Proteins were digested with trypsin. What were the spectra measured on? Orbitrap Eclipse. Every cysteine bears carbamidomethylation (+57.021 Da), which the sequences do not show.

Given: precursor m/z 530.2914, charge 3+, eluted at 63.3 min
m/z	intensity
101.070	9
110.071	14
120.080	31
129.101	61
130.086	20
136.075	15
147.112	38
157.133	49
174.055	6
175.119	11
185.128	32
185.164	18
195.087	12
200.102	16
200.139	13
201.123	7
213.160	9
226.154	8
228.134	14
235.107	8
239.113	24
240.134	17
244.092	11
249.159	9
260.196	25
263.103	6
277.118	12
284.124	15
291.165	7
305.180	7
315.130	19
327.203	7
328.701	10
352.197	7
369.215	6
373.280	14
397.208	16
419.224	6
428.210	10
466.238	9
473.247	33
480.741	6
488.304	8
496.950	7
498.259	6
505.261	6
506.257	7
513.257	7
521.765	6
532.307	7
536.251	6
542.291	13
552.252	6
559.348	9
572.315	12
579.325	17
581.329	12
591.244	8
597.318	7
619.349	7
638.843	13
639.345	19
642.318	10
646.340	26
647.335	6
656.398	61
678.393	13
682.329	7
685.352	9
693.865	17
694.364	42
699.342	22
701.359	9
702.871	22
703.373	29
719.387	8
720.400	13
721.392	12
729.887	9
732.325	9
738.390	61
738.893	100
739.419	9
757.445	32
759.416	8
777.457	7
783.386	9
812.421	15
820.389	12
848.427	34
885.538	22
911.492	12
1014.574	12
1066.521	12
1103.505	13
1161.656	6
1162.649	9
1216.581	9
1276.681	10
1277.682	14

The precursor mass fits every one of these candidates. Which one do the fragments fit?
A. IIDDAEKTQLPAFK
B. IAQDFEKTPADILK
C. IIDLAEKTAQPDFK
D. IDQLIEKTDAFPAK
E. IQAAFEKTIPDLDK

IAQDFEKTPADILK, choice B.

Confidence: 99%
Peak annotations: 738.893 [y13++ isotope] | 656.398 [y6] | 738.390 [y13++] | 129.101 [y1-H2O] | 157.133 [a2] | 694.364 [y12-NH3++] | 147.112 [y1] | 757.445 [y7] | 185.128 [b2] | 120.080 [imm(F)] | 703.373 [y12++ isotope] | 260.196 [y2] | 885.538 [y8] | 702.871 [y12++] | 130.086 [y1-NH3] | 315.130 [AQD internal] | 639.345 [y11++ isotope] | 693.865 [y12-H2O++] | 397.208 [PADI internal] | 284.124 [PAD internal] | 1277.682 [y11 isotope] | 373.280 [y3] | 638.843 [y11++] | 1014.574 [y9] | 581.329 [y10++] | 1276.681 [y11] | 328.701 [y6++] | 428.210 [b4] | 1216.581 [b11] | 559.348 [y5] | 101.070 [imm(Q)] | 1162.649 [y10 isotope] | 488.304 [y4] | 327.203 [KTP internal] | 506.257 [FEKT internal] | 1161.656 [y10]